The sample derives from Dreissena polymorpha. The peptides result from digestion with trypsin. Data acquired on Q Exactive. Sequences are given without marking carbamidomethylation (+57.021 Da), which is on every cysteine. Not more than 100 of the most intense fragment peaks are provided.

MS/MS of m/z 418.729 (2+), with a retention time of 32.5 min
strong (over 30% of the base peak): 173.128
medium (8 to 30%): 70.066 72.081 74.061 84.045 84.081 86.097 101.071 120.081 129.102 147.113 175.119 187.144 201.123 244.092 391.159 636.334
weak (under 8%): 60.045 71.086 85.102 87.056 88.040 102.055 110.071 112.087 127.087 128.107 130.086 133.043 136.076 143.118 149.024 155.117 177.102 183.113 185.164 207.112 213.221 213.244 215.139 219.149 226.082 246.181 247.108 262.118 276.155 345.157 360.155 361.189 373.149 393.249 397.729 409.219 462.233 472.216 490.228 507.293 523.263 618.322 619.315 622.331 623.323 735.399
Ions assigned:
72.081,Imm-V
74.061,a1
84.045,Imm-E-H2O
84.081,Imm-K-NH3
87.056,Imm-N
102.055,Imm-E
120.081,Imm-F
129.102,y1-H2O
130.086,y1-NH3
147.113,y1
173.128,a2
183.113,b2-H2O
201.123,b2
226.082,internal EN-H2O
244.092,internal EN
246.181,y2
262.118,internal NF
361.189,internal NFV
373.149,internal ENF-H2O
391.159,internal ENF
393.249,y3
490.228,internal VENF
507.293,y4
618.322,y5-H2O
636.334,y5
735.399,y6
Candidate sequences:
1. TVENFVK (99%)
Modifications: none
Calculated monoisotopic mass: 835.4440 Da
Bond coverage: 6 of 6
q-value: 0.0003
Species: Dreissena polymorpha
Neutral mass: 835.443 Da
Order not fixed by the main ion series: none